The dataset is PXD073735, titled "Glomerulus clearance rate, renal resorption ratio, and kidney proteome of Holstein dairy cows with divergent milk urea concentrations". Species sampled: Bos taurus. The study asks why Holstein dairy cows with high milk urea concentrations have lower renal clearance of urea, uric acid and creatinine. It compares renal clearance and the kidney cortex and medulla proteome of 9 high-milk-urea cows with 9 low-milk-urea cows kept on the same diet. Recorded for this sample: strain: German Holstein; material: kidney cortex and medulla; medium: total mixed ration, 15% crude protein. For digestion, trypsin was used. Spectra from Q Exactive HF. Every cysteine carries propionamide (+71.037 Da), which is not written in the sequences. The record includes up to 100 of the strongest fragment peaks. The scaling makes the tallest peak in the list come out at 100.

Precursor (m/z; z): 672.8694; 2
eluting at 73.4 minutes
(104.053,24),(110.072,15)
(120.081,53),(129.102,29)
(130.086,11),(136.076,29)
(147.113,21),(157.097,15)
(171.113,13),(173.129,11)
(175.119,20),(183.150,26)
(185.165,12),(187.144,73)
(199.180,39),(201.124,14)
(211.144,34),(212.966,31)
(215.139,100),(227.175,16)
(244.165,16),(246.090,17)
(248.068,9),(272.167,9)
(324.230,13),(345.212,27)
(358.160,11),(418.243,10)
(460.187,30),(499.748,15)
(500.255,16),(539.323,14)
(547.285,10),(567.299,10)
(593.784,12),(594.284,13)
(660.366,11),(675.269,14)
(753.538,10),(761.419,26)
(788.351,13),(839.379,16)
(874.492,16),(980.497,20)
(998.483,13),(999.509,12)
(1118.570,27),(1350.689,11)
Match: LLDELTLEGVSR
Match probability: 99%
PTMs: none
Calculated mass: 1343.7296 Da
Intensity explained: 17%
Source protein: NAD-dependent protein deacetylase sirtuin-2 (SIRT2, F6QK60)
Location: 125-136
Observed mass: 1343.724 Da
Assignments: y1 175.119, y4 418.243, y5 547.285, y6 660.366, y7 761.419, y8 874.492, y10 1118.570, b2 227.175, a2 199.180